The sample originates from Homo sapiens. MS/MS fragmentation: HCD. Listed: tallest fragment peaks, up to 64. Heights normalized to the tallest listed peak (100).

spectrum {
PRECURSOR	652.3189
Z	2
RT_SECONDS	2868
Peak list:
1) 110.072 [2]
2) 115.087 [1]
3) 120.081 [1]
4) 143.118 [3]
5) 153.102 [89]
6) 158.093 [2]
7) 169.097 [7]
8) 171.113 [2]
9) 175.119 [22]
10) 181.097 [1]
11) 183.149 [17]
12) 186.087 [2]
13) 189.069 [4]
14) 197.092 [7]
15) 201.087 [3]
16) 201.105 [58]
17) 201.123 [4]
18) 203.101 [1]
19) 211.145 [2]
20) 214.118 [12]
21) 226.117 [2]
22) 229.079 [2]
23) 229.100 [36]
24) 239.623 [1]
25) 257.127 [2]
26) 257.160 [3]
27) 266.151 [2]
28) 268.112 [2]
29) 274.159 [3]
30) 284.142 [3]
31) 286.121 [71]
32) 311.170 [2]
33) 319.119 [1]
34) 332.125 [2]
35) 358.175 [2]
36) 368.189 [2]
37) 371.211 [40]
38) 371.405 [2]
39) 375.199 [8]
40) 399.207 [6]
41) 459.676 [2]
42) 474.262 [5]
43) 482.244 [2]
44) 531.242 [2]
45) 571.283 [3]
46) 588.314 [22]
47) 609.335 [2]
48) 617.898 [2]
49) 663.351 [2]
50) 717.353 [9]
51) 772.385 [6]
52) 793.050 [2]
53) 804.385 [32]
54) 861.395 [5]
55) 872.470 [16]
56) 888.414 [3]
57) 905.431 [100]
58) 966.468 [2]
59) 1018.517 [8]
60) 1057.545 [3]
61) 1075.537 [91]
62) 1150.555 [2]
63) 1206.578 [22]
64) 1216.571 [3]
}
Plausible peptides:
1. PMGITSENVAER: very strong
Modified residues: none; Calculated monoisotopic mass: 1302.6238 Da; Bond coverage: 10 of 11; From protein: 3-ketoacyl-CoA thiolase, peroxisomal (ACAA1, P09110); Protein positions: 180-191; Residues whose order the peaks leave open: A10-E11
Peaks accounted for: 175.119 y1, 375.199 y3, 474.262 y4, 588.314 y5, 717.353 y6, 804.385 y7, 905.431 y8, 1018.517 y9, 1075.537 y10, 1206.578 y11, 229.100 b2, 286.121 b3, 399.207 b4, 158.093 y1-NH3, 358.175 y3-NH3, 571.283 y5-NH3, 888.414 y8-NH3, 268.112 b3-H2O, 482.244 b5-H2O, 201.105 a2, 371.211 a4, 143.118 int(GI-CO), 171.113 int(GI), 189.069 int(MG), 201.087 int(AE), 214.118 int(NV)